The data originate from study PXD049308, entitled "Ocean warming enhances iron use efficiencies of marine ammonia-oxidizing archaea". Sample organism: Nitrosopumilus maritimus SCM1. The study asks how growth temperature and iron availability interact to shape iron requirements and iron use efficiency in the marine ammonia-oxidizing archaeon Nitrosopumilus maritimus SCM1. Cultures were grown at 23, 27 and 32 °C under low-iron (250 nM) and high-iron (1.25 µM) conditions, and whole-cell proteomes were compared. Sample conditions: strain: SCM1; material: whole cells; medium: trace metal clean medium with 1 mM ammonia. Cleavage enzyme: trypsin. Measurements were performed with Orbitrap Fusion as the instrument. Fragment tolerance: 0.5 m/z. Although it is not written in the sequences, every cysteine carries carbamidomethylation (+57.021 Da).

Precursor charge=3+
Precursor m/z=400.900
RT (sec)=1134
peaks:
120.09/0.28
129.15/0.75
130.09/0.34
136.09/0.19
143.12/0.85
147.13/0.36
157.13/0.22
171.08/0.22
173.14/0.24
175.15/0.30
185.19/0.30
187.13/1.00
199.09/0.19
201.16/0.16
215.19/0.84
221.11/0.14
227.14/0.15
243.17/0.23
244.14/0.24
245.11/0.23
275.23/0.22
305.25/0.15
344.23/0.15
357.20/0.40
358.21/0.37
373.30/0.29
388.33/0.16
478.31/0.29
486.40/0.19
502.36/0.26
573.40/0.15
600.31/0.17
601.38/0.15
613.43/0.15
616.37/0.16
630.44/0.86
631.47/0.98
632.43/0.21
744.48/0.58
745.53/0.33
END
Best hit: LEDVIENLKK
Conf.: 0.99
Mods: none; Calculated monoisotopic mass: 1199.6762 Da; Cleavages seen: 7 of 9; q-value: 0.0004; Taxon: Nitrosopumilus maritimus; Observed mass: 1199.678 Da
Fragment annotation:
631.47 y5
215.19 a2
129.15 y1-H2O
744.48 y6
147.13 y1
745.53 y6 M+1
502.36 y4
243.17 b2
275.23 y2
632.43 y5 M+1
388.33 y3
613.43 y5-H2O